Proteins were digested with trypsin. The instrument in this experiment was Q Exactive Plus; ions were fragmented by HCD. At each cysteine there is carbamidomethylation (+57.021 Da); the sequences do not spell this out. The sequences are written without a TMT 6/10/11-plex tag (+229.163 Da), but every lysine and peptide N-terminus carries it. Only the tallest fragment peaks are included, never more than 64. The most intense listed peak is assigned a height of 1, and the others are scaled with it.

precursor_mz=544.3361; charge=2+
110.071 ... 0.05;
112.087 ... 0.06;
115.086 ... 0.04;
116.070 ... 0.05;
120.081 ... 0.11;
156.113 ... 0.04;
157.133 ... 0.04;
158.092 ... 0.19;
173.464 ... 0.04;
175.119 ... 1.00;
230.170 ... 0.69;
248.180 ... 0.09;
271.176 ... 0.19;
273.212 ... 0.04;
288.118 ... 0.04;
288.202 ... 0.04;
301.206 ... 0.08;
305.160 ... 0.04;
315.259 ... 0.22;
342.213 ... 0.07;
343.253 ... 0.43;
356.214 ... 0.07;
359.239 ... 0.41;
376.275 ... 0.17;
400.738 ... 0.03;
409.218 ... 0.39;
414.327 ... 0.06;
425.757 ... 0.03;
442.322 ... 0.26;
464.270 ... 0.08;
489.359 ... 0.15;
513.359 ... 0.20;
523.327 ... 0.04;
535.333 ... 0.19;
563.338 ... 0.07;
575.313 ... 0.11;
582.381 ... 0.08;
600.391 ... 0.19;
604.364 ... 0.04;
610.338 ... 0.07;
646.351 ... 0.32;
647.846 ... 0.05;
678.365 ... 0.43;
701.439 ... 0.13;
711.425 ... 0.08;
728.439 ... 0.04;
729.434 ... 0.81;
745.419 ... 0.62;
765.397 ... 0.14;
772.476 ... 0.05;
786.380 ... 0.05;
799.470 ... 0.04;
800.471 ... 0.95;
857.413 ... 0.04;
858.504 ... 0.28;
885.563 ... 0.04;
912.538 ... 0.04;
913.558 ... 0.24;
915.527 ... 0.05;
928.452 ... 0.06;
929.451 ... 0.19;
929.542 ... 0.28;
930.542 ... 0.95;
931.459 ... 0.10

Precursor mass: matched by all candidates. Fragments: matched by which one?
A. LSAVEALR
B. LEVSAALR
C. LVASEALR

Answer: C, LVASEALR.

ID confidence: secure, 99%
Peak annotations: {"imm. R-NH3": 112.09, "y1-NH3": 158.09, "y1": 175.12, "whole tag": 230.17, "y2-NH3": 271.18, "int ASE": 288.12, "y2": 288.20, "a1": 315.26, "y3-NH3": 342.21, "b1": 343.25, "y3": 359.24, "a2": 414.33, "b2": 442.32, "b3": 513.36, "p-H2O++": 535.33, "y5": 575.31, "b4-H2O": 582.38, "b4": 600.39, "y6": 646.35, "a5": 701.44, "b5-H2O": 711.43, "b5": 729.43, "y7": 745.42, "a6": 772.48, "b6": 800.47, "a7": 885.56, "b7": 913.56}